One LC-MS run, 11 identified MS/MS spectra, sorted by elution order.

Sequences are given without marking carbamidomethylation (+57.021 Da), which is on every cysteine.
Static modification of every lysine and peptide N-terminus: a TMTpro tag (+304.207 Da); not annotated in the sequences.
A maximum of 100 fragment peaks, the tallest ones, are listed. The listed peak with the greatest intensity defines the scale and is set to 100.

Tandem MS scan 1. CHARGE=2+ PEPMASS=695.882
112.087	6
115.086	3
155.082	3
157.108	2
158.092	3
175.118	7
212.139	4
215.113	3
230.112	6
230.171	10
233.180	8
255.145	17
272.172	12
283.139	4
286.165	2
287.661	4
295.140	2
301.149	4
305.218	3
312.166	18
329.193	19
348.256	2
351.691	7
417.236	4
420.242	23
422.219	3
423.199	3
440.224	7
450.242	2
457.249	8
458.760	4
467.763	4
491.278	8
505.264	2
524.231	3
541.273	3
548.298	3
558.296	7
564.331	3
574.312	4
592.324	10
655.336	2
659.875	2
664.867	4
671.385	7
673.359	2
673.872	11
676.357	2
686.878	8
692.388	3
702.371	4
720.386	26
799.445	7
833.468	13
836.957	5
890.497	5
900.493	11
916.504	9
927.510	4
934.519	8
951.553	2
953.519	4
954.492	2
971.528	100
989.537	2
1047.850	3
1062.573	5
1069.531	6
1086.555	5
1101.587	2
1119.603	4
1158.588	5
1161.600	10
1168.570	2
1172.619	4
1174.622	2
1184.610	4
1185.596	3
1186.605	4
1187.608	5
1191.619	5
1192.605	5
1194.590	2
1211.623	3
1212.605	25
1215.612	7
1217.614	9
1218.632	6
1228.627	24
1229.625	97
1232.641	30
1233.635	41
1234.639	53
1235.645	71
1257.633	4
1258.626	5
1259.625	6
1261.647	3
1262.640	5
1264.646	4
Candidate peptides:
1) DATQITQGPR - 99%
Identified fragments: 971.528 -> y9, 720.386 -> b4, 420.242 -> b1, 329.193 -> y3, 312.166 -> y3-NH3, 255.145 -> y2-NH3, 833.468 -> b5, 272.172 -> y2, 900.493 -> y8, 592.324 -> b3, 916.504 -> b6-H2O, 457.249 -> y4, 934.519 -> b6, 686.878 -> precursor-H2O++, 491.278 -> b2, 175.118 -> y1, 558.296 -> y5, 440.224 -> y4-NH3, 799.445 -> y7, 671.385 -> y6, 112.087 -> imm. R-NH3, 1062.573 -> b7, 574.312 -> b3-H2O, 301.149 -> int ATQ, 283.139 -> int QGP, 1119.603 -> b8, 953.519 -> y9-H2O, 702.371 -> b4-H2O, 158.092 -> y1-NH3, 541.273 -> y5-NH3, 692.388 -> a4, 564.331 -> a3, 954.492 -> y9-NH3, 157.108 -> y1-H2O, 1101.587 -> b8-H2O

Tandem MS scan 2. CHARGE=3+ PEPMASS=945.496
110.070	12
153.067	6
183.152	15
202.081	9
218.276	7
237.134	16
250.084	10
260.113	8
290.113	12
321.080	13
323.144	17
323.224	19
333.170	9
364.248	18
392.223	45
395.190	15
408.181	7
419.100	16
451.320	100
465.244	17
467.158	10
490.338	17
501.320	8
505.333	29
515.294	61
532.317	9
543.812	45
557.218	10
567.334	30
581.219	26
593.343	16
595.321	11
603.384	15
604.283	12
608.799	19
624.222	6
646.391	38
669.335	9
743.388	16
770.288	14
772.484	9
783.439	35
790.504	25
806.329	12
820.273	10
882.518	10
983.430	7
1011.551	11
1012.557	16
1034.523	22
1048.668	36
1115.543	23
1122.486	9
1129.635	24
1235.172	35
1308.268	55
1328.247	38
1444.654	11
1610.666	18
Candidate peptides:
1) QNVHVFGVEGNSDELDEPIK - 90%
Identified fragments: 451.320 -> y1, 515.294 -> b6++, 392.223 -> b4++, 543.812 -> b7++, 646.391 -> b3, 783.439 -> b4, 790.504 -> y4, 1129.635 -> y7-H2O, 1012.557 -> b6-NH3, 743.388 -> b11++, 593.343 -> b8++, 110.070 -> imm. H, 1011.551 -> b6-H2O, 882.518 -> b5, 772.484 -> y4-H2O

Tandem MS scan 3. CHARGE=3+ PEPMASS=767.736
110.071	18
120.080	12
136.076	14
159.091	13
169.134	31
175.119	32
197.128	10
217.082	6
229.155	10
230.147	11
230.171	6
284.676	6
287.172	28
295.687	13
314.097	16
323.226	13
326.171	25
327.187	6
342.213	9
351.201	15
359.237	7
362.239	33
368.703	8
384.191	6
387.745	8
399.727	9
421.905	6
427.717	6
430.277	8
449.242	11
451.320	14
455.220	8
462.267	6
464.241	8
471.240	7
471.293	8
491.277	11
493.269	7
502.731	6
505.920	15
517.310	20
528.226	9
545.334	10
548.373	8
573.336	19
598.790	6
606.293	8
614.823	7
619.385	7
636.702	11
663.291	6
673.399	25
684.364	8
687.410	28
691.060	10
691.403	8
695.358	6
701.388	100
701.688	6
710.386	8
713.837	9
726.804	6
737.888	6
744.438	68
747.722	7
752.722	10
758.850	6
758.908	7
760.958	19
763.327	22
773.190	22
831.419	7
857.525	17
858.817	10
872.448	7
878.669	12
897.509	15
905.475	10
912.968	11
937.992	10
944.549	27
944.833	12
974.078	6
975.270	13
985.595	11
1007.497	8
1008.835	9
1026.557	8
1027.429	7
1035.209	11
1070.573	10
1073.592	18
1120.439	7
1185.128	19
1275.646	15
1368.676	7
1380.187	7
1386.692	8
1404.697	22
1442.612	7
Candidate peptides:
1) GPNQPVESDESLGGLSAALR - 99%
Identified fragments: 701.388 -> b4, 744.438 -> y8, 362.239 -> b1, 175.119 -> y1, 687.410 -> y7, 944.549 -> y10, 326.171 -> int PVE, 673.399 -> a4, 1404.697 -> y14, 517.310 -> y5, 573.336 -> b3, 1073.592 -> y11, 857.525 -> y9, 897.509 -> b6, 1275.646 -> y13, 912.968 -> y18-H2O++, 545.334 -> a3, 342.213 -> y3-NH3, 528.226 -> int PVESD, 1026.557 -> b7, 1386.692 -> y14-H2O, 430.277 -> y4, 684.364 -> b4-NH3, 359.237 -> y3

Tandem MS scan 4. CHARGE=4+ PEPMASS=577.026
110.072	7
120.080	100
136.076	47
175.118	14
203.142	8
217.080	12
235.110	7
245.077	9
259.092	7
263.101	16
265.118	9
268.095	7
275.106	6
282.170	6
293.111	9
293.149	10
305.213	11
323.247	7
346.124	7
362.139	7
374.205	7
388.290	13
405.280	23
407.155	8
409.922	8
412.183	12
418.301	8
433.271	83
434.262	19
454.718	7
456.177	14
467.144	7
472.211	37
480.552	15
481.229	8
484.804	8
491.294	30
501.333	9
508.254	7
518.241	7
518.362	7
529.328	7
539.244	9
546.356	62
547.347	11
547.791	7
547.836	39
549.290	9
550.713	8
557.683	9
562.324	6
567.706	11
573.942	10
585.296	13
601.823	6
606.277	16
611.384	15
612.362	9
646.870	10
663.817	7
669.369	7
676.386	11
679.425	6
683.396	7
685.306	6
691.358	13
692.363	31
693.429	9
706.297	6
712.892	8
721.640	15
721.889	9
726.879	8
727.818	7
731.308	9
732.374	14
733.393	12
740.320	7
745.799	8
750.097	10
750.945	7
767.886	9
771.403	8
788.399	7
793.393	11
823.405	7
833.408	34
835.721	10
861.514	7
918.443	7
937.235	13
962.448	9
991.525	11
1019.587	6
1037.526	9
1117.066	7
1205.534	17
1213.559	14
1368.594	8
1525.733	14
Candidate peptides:
1) QIFDEYENETFLCHR - 99%
Identified fragments: 120.080 -> imm. F, 433.271 -> b1, 546.356 -> b2, 136.076 -> imm. Y, 472.211 -> y3, 833.408 -> y6, 405.280 -> a1, 1205.534 -> y9, 175.118 -> y1, 585.296 -> y4, 305.213 -> cleaved tag, 293.149 -> y4++, 962.448 -> y7, 693.429 -> b3, 407.155 -> int YEN, 1368.594 -> y10, 529.328 -> b2-NH3, 740.320 -> y11-H2O++, 518.362 -> a2, 110.072 -> imm. H

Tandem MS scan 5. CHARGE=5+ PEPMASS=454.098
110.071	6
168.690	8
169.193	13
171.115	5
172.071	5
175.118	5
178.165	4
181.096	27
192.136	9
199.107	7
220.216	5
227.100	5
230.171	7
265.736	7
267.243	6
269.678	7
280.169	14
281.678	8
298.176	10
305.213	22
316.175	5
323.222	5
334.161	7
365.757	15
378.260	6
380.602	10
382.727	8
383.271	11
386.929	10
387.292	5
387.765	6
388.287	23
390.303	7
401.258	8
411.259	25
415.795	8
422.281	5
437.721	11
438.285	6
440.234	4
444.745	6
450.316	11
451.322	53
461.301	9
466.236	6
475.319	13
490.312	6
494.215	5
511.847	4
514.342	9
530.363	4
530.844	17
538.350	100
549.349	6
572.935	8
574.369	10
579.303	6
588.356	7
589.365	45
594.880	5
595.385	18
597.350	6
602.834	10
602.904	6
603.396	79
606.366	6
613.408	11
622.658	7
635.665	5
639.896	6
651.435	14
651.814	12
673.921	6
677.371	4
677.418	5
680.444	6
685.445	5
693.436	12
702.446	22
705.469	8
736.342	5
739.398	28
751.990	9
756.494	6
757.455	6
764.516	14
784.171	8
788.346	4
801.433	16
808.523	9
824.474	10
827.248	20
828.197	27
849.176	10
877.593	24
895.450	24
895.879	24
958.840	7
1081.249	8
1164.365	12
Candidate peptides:
1) LGNLAKPTVIISK - 99%
Identified fragments: 538.350 -> y2, 603.396 -> b6++, 451.322 -> y1, 589.365 -> b3, 411.259 -> int PTVI, 702.446 -> b4, 305.213 -> cleaved tag, 764.516 -> y4, 651.435 -> y3, 475.319 -> b2, 693.436 -> b8-H2O++, 298.176 -> int PTV, 751.990 -> b9++, 808.523 -> b10++, 390.303 -> a1, 269.678 -> y2++, 594.880 -> b6-NH3++

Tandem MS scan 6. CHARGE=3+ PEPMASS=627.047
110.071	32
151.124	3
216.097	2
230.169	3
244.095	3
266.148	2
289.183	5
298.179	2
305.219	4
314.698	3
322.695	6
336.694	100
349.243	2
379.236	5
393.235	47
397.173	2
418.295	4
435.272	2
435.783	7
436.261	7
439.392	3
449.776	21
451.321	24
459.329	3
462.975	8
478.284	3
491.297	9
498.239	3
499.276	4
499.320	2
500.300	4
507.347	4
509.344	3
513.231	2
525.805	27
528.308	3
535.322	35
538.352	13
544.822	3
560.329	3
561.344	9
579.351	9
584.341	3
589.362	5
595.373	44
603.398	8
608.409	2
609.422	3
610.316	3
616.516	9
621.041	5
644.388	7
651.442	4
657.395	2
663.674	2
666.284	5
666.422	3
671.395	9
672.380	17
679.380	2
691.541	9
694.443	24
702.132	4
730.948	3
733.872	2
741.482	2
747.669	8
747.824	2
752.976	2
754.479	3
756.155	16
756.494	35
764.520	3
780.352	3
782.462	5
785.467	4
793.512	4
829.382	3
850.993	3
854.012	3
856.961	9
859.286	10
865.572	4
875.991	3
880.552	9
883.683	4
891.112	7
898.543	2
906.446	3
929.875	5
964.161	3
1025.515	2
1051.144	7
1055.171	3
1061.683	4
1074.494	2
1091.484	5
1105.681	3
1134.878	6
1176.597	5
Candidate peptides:
1) MVHILTSVVGSK - 99%
Identified fragments: 336.694 -> b3++, 393.235 -> b4++, 595.373 -> y3, 535.322 -> b2, 110.071 -> imm. H, 451.321 -> y1, 694.443 -> y4, 449.776 -> b5++, 672.380 -> b3, 538.352 -> y2, 491.297 -> y7++, 671.395 -> b10++, 880.552 -> y6, 644.388 -> a3, 436.261 -> b1, 289.183 -> y3-H2O++, 621.041 -> precursor-H2O+++, 785.467 -> b4, 793.512 -> y5, 500.300 -> b6++, 584.341 -> b8-H2O++, 898.543 -> b5

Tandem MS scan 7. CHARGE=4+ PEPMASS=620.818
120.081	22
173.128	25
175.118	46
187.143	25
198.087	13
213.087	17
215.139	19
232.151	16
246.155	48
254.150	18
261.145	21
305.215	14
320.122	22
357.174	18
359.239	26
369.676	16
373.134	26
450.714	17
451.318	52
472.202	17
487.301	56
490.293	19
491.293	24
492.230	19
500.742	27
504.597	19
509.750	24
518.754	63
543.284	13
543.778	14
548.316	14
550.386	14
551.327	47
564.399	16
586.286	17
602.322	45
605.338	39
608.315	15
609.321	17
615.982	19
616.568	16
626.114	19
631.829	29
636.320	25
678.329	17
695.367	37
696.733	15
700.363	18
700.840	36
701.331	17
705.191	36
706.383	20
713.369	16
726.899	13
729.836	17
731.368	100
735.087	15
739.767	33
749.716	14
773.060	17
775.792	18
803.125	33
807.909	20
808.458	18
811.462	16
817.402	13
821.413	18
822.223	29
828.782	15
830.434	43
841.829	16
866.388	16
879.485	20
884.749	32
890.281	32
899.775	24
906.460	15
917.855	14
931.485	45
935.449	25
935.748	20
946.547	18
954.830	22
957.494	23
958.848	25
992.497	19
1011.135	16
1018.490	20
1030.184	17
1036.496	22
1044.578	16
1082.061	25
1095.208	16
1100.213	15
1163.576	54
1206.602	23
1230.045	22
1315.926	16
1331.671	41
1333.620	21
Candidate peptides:
1) WNTDNTLGTEITVEDQLAR - 99%
Identified fragments: 731.368 -> y6, 487.301 -> y4, 246.155 -> y2, 175.118 -> y1, 602.322 -> y5, 931.485 -> y8, 830.434 -> y7, 1331.671 -> y12, 605.338 -> b2, 373.134 -> int EDQ, 359.239 -> y3, 935.449 -> b5, 491.293 -> b1, 1206.602 -> b8, 1036.496 -> b6, 1018.490 -> b6-H2O, 706.383 -> b3, 821.413 -> b4, 357.174 -> int DQL, 472.202 -> int VEDQ, 1044.578 -> y9, 616.568 -> precursor-NH3++++, 305.215 -> cleaved tag

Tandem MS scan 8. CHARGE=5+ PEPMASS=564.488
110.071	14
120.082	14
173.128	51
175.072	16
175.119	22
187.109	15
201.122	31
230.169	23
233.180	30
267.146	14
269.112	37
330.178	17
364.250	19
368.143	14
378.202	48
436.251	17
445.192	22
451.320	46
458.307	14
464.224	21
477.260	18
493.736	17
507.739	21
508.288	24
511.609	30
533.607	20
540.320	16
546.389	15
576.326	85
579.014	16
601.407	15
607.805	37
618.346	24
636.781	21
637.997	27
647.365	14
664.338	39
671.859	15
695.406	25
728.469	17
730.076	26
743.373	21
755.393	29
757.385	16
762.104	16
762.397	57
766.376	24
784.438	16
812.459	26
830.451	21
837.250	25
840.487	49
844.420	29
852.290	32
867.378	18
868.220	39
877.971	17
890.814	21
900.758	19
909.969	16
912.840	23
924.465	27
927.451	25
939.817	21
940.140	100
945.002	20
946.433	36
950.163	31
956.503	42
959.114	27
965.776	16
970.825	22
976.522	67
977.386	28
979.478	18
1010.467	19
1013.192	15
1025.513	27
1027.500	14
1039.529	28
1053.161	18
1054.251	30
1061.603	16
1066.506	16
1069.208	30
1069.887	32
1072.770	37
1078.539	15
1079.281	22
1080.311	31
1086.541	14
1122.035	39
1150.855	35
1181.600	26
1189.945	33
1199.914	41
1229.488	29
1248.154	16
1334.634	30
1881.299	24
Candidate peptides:
1) DGVADVSIEDSVISLSGDHCIIGR - 99%
Identified fragments: 940.140 -> precursor+++, 576.326 -> b3, 762.397 -> b5, 378.202 -> y6++, 664.338 -> y12++, 1122.035 -> y21++, 607.805 -> y11++, 755.393 -> y6, 927.451 -> y8, 618.346 -> y5, 445.192 -> int SIED, 175.119 -> y1, 507.739 -> y9++, 464.224 -> y8++, 477.260 -> b2, 979.478 -> y18++, 757.385 -> y14++, 1086.541 -> y20++, 110.071 -> imm. H, 458.307 -> y4, 647.365 -> b4

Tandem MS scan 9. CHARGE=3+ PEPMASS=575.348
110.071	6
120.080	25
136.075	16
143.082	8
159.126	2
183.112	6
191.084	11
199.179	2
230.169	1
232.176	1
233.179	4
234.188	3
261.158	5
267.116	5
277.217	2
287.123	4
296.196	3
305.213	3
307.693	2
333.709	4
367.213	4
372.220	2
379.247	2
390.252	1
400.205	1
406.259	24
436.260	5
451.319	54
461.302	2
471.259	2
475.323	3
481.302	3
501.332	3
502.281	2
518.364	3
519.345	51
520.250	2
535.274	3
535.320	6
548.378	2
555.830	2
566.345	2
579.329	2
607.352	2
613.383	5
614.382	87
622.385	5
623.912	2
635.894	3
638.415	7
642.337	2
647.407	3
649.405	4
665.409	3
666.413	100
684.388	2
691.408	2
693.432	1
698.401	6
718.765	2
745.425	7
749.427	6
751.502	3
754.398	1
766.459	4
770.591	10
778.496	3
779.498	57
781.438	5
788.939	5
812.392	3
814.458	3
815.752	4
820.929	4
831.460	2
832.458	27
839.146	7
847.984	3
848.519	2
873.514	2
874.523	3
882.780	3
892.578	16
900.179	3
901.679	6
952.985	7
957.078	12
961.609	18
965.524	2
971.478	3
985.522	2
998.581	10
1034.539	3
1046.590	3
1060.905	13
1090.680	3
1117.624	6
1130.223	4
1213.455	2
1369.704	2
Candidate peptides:
1) TIFIISMYK - 99%
Identified fragments: 666.413 -> b3, 614.382 -> y2, 779.498 -> b4, 451.319 -> y1, 519.345 -> b2, 832.458 -> y4, 120.080 -> imm. F, 406.259 -> b1, 961.609 -> b6-H2O, 892.578 -> b5, 136.075 -> imm. Y, 638.415 -> a3, 745.425 -> y3, 261.158 -> int IF, 501.332 -> b2-H2O, 751.502 -> a4, 305.213 -> cleaved tag, 307.693 -> y2++

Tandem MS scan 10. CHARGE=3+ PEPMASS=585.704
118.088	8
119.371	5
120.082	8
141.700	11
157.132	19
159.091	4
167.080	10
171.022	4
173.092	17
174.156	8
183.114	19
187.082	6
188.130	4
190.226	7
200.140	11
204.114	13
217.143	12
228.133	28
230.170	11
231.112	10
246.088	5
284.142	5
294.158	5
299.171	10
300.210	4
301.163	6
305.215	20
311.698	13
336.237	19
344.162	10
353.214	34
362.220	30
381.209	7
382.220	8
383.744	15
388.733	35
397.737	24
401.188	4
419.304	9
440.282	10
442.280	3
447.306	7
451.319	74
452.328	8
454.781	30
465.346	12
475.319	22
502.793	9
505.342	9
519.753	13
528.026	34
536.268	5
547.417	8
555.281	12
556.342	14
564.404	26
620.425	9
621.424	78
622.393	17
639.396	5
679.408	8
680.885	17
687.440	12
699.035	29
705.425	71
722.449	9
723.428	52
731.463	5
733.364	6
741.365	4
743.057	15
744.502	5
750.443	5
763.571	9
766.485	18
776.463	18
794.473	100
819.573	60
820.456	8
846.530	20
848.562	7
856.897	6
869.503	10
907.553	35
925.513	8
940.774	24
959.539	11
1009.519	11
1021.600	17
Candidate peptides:
1) GLFTAINLGLK - 99%
Identified fragments: 794.473 -> b5, 621.424 -> y3, 451.319 -> y1, 705.425 -> b4-H2O, 723.428 -> b4, 907.553 -> b6, 564.404 -> y2, 475.319 -> b2, 305.215 -> cleaved tag, 776.463 -> b5-H2O, 622.393 -> b3, 1021.600 -> b7, 299.171 -> int AIN, 120.082 -> imm. F

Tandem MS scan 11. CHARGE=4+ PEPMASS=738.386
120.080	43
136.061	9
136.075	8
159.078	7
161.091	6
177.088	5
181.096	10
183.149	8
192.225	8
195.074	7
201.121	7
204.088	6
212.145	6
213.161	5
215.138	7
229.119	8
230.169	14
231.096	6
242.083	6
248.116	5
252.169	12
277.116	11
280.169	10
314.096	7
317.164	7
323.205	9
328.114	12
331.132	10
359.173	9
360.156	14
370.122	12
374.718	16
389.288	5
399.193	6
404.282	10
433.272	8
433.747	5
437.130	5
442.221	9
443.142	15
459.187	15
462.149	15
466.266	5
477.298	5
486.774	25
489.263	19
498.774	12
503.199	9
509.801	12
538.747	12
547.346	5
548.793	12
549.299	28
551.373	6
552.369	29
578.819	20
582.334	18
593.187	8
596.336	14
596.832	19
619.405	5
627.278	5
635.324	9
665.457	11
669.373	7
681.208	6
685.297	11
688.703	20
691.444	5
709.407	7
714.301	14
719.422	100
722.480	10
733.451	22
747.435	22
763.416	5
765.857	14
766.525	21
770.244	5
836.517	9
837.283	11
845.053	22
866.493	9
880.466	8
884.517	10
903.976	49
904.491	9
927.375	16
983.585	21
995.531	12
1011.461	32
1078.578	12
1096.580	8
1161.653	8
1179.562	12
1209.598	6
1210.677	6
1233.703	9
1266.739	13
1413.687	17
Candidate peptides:
1) VESVFETLVEDSAEEESTLTK - 90%
Identified fragments: 719.422 -> b4, 120.080 -> imm. F, 552.369 -> y2, 1078.578 -> b7-H2O, 995.531 -> b6, 665.457 -> y3, 404.282 -> b1, 866.493 -> b5, 1096.580 -> b7, 1209.598 -> y19++

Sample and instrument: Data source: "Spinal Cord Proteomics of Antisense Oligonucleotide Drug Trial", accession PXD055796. The sample was prepared from Homo sapiens. Conditions of this sample: run type: fraction series; material: spinal cord tissue; extract: high-pH reversed-phase peptide fraction; fraction: 58. Protease for the digest: trypsin. Instrument and fragmentation method: Orbitrap Astral, HCD.